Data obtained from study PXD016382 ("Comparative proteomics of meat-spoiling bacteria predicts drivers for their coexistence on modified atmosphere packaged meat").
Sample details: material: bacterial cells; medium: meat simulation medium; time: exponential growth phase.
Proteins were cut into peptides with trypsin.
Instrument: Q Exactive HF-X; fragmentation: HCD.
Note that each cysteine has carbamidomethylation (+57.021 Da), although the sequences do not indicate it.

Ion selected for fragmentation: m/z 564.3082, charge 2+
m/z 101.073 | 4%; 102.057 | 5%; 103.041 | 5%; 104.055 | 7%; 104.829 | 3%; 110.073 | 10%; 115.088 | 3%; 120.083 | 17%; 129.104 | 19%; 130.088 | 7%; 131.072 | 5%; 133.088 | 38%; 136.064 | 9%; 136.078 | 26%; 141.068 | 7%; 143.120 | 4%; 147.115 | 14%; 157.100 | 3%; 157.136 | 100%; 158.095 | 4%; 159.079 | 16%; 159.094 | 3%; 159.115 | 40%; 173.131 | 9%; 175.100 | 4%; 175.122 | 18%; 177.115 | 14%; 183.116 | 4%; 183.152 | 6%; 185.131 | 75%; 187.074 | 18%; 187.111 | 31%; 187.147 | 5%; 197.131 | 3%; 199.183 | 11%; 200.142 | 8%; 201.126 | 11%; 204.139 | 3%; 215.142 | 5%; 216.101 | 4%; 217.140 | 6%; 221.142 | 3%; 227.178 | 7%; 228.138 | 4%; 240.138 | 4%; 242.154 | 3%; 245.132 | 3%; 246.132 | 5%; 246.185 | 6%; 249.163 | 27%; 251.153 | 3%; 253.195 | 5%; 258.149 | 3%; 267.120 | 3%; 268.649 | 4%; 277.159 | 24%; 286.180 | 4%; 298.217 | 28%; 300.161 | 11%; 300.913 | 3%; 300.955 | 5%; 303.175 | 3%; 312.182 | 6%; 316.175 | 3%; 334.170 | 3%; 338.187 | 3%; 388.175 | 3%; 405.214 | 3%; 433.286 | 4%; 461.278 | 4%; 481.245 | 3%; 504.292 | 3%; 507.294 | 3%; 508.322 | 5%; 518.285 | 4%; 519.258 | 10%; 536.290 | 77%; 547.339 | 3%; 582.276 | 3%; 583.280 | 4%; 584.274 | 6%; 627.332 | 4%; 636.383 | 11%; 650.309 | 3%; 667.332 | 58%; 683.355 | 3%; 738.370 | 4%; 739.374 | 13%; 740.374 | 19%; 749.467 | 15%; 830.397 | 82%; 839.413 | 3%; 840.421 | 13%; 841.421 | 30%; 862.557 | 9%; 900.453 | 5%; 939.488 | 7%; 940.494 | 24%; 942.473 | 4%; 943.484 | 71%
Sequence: AILYMPTYR (0.99)
PTMs: none
Chemical formula: C53H82N12O13S
Calculated mass: 1126.5845 Da
Mass error: +15.4 ppm
Explained intensity: 51%
Cleavages seen: 6 of 8
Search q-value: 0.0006
Source protein: Glycosyl transferase family 1 domain-containing protein (CNY62_04685, A0A1D2LXV5)
Protein positions: 217-225
Species: Brochothrix thermosphacta
Precursor neutral mass: 1126.602 Da
Peaks accounted for:
* 104.055 = imm. M
* 136.078 = imm. Y
* 157.136 = a2
* 158.095 = y1-NH3
* 175.122 = y1
* 185.131 = b2
* 199.183 = int IL-CO
* 227.178 = int IL
* 249.163 = int LY-CO
* 268.649 = y4²⁺
* 277.159 = int LY
* 298.217 = b3
* 334.170 = y5²⁺
* 338.187 = y2
* 433.286 = a4
* 461.278 = b4
* 518.285 = y4-H2O
* 519.258 = y4-NH3
* 536.290 = y4
* 650.309 = y5-NH3
* 667.332 = y5
* 830.397 = y6
* 943.484 = y7